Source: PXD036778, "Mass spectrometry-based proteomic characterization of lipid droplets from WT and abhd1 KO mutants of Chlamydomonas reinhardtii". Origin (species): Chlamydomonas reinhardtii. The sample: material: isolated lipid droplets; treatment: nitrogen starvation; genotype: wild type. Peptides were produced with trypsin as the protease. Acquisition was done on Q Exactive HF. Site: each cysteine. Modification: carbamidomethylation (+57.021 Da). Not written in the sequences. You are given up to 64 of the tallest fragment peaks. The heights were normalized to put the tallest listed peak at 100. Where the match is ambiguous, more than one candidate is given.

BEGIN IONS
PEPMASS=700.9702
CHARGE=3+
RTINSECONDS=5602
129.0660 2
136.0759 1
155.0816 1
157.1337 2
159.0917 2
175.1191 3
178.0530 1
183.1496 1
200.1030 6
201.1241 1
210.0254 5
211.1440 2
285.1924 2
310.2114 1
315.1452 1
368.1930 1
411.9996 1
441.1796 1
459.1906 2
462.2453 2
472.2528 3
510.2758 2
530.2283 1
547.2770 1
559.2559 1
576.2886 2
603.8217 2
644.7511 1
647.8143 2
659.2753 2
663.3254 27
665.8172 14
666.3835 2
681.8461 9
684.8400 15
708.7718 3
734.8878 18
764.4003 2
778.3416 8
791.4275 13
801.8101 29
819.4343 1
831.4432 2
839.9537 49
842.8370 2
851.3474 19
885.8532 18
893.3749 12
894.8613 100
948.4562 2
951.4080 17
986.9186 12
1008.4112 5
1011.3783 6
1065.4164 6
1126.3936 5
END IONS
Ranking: unidentified